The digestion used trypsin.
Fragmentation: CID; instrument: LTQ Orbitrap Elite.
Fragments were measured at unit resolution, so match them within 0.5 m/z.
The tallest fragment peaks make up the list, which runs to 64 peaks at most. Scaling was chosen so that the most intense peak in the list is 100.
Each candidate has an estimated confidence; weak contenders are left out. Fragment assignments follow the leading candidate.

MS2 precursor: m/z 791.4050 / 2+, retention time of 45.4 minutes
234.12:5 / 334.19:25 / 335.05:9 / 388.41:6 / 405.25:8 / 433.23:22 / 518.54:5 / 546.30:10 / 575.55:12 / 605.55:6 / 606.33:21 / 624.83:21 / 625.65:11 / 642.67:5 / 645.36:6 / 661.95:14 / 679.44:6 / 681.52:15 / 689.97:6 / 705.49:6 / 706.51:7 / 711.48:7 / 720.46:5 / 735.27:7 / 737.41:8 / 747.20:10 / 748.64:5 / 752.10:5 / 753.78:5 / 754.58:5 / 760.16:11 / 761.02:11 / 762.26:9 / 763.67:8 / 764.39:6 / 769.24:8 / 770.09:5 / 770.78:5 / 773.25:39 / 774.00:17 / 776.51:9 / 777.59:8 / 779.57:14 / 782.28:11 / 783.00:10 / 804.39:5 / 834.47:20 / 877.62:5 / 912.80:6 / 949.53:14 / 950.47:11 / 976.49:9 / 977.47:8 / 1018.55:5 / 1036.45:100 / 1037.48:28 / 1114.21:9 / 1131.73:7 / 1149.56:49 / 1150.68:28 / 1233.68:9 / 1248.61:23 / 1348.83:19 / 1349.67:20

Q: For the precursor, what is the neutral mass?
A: Taking the proton mass 1.00728 off the m/z and then multiplying by 2 gives 1580.795 Da.

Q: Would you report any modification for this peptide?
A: No modification to report.

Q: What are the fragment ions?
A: y2 (234.12), y5 (606.33), y6 (705.49), y7 (834.47), y8 (949.53), y9 (1036.45), y10 (1149.56), y10(2+) (575.55), y11 (1248.61), y11(2+) (624.83), y12(2+) (681.52), b3 (334.19), b4 (433.23), b5 (546.30), b9 (976.49), b11 (1233.68), y9-H2O (1018.55), a4 (405.25), a7 (720.46), p-H2O(2+) (782.28), y9+i (1037.48), y10+i (1150.68)

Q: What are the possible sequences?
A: GYIVISDEVKEDSK (0.99)

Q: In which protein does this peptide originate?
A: K/Mg/Cd/Cu/Zn/Na/Ca/Na/H-transporting P-type ATPase (cadA, A0AB74R2C8), residues 611 to 624; the same sequence is also encoded elsewhere (other genes: 1).

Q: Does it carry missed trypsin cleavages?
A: missed=1; after K10.

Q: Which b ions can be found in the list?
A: b3, b4, b5, b9 and b11.

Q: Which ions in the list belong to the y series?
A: y2, y5, y6, y7, y8, y9, y10, y11 and y12.